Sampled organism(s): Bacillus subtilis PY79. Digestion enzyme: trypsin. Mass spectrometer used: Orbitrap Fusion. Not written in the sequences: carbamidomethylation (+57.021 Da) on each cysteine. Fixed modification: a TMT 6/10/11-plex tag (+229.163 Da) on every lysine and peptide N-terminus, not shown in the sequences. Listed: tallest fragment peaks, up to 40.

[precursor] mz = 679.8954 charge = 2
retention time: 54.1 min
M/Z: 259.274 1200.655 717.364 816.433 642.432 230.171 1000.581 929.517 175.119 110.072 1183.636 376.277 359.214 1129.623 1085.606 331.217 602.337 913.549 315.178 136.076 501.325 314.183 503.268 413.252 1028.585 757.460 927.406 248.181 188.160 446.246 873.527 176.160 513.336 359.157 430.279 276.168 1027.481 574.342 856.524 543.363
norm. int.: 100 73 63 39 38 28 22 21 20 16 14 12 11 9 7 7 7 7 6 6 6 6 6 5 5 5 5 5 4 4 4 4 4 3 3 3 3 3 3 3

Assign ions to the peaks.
[(175.119, "y1+"), (230.171, "intact tag"), (314.183, "y3-NH3+"), (331.217, "a1+"), (359.157, "int(SGVD)"), (359.214, "b1+"), (413.252, "y4-NH3+"), (430.279, "y4+"), (446.246, "b2+"), (503.268, "b3+"), (543.363, "y5+"), (574.342, "a4+"), (602.337, "b4+"), (642.432, "y6+"), (717.364, "b5+"), (757.460, "y7+"), (816.433, "b6+"), (856.524, "y8+"), (913.549, "y9+"), (929.517, "b7+"), (1000.581, "y10+"), (1028.585, "b8+"), (1085.606, "b9+")]

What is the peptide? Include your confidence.
* ESGVDVIVGVR (0.99)

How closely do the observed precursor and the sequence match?
The computed m/z is 679.8957; the error is therefore -0.4 ppm.

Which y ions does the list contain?
y1, y4, y5, y6, y7, y8, y9 and y10.

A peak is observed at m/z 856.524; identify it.
The identity of the m/z 856.524 peak is y8+: the last 8 residues (VDVIVGVR), charge 1+.